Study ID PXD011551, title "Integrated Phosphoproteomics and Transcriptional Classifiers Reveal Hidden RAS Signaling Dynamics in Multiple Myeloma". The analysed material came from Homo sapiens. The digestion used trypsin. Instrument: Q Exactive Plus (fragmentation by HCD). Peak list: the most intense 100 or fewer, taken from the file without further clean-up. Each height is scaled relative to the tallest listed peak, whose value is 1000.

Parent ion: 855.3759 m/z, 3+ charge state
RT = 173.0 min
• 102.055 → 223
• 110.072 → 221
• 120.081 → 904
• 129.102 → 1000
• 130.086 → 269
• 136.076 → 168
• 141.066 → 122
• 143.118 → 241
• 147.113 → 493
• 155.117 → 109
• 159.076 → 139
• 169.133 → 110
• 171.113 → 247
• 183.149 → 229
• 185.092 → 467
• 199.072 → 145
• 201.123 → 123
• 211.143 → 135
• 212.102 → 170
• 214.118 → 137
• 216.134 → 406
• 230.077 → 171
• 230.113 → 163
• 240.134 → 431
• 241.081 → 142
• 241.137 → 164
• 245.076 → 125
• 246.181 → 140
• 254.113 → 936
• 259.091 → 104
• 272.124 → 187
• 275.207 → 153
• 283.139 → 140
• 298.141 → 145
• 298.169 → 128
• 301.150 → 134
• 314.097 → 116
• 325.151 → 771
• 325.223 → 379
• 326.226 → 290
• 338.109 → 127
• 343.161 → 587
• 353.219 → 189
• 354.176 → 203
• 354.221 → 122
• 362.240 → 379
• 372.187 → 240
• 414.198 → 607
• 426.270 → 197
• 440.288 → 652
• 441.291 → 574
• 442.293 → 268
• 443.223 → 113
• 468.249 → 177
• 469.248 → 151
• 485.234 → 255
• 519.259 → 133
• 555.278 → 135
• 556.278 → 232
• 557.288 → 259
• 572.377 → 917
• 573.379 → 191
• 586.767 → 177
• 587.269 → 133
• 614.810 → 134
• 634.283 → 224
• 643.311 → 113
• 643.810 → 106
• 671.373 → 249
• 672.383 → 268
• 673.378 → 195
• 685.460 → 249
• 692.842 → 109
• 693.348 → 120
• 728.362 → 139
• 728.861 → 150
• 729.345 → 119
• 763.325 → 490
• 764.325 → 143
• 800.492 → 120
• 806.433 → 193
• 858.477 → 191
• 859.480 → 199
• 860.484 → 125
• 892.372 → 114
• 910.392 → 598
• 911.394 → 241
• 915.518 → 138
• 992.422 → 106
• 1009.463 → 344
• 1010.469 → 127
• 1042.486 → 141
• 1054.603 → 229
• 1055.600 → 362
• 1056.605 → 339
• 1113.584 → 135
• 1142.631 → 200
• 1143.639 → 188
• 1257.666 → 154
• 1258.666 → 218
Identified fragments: 147.11 (y(1) +K), 275.21 (y(2) +K), 362.24 (y(3) +S), 572.38 (y(5) +PI), 685.46 (y(6) +L), 800.49 (y(7) +D), 915.52 (y(8) +D), 372.19 (b(4)), 519.26 (b(5) +F), 634.28 (b(6) +D), 763.33 (b(7) +E), 910.39 (b(8) +F), 1009.46 (b(9) +V), 129.10 (y(1)-H2O), 130.09 (y(1)-NH3), 1113.58 (y(10)-H3PO4), 557.29 (y(10)-H3PO4++), 614.81 (y(11)-H3PO4++), 729.35 (y(13)-H3PO4++), 354.18 (b(4)-H2O), 426.27 (PISK internal), 102.06 (immonium E), 120.08 (immonium F), 573.38 (y(5) M+1), 764.33 (b(7) M+1), 911.39 (b(8) M+1), 1010.47 (b(9) M+1)
Sequence: KGGEFDEFVNDDT[Phospho]DDDLPISKK
Confidence: high
PTMs: phosphorylation on T13
Calculated monoisotopic mass: 2563.1003 Da
Mass error: +2.2 ppm
Explained intensity: 34%
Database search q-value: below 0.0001
Taxon: Homo sapiens
Residues whose order the peaks leave open: K1-E4, N10-D14, P18-I19